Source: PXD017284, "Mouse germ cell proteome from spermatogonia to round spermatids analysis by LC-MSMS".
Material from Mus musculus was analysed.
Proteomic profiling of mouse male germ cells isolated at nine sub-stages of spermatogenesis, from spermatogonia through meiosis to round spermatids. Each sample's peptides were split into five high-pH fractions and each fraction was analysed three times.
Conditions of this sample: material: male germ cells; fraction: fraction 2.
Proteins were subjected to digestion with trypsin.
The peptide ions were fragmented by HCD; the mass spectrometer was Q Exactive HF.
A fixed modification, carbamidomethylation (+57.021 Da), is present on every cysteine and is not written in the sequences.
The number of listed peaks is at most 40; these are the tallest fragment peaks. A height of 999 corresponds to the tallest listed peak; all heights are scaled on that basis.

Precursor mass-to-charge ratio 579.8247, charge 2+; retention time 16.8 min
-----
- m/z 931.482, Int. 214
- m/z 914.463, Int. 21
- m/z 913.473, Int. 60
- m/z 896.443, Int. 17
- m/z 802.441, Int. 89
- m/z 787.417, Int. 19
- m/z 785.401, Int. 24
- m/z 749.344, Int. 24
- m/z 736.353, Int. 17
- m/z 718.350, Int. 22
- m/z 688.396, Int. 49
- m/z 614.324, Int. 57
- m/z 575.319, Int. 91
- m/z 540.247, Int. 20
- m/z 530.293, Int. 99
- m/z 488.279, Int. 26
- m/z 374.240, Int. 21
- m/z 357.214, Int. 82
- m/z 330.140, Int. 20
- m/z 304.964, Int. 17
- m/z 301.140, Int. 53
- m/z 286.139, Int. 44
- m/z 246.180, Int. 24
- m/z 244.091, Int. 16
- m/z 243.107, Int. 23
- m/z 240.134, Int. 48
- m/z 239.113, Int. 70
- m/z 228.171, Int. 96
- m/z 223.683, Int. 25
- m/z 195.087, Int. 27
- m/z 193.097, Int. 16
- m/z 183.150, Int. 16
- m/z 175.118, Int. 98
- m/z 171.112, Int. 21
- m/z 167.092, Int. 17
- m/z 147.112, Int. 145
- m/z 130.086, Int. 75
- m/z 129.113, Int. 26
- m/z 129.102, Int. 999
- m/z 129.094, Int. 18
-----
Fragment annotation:
147.11 → y1 +K
246.18 → y2 +V
374.24 → y3 +Q
488.28 → y4 +N
575.32 → y5 +S
688.40 → y6 +L
802.44 → y7 +N
931.48 → y8 +E
530.29 → y9++ +K
228.17 → b2 +VK
357.21 → b3 +E
913.47 → b8
129.10 → y1-H2O
130.09 → y1-NH3
914.46 → y8-NH3
896.44 → b8-NH3
330.14 → int. SNQ
Proposed peptide: VKENLSNQVK 99%
Formula: C49H87N15O17
Theoretical neutral mass: 1157.6404 Da
Explained intensity: 75%
Cleavages seen: 9 of 9
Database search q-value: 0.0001
From protein: Nuclear protein MDM1 (Mdm1, Q9D067)